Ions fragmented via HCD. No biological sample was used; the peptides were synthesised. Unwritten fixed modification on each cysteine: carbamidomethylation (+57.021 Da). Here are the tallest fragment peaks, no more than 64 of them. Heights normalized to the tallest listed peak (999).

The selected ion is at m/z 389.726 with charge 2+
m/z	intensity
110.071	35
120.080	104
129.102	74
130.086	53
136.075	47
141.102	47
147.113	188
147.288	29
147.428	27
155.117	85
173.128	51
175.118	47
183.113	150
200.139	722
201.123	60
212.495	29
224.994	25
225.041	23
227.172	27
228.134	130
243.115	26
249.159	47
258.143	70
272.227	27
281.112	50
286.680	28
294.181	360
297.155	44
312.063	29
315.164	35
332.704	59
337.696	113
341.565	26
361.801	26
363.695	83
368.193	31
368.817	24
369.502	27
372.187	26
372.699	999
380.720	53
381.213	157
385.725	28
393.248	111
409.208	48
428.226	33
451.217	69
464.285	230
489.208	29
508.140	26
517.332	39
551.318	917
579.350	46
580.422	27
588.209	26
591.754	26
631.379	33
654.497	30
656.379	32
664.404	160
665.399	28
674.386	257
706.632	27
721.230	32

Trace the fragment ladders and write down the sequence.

At charge 2+, a precursor m/z of 389.726 gives a neutral mass of 777.437 Da.

Beginning at water plus a proton (19.018), read the y ions from the C-terminus:
y1 147.113: +128.095 = K
y2 294.181: +147.068 = F
y3 393.248: +99.067 = V
y4 464.285: +71.037 = A
y5 551.318: +87.033 = S
y6 664.404: +113.086 = L/I
From the last y ion up to MH+: 114.04 = N

b ions in order from the N-terminus, measured from a proton (1.007):
b2 228.134: +227.127 = tentatively A + R, or L/I + N, or Q + V, order unknown
b3 315.164: +87.030 = S

NLSAVFK, calculated mass 777.438 Da, is the peptide that was matched. Note that the steps do not separate L from I.

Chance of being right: 99%
Ion assignments: 120.080: immonium F | 129.102: y1-H2O+ | 130.086: y1-NH3+ | 147.113: y1+ | 173.128: LS-CO internal | 183.113: LS-H2O internal | 200.139: a2+ | 201.123: LS internal | 228.134: b2+ | 258.143: SAV internal | 294.181: y2+ | 297.155: b3-H2O+ | 315.164: b3+ | 332.704: y6++ | 368.193: b4-H2O+ | 380.720: precursor-H2O++ | 381.213: precursor-NH3++ | 393.248: y3+ | 464.285: y4+ | 551.318: y5+ | 664.404: y6+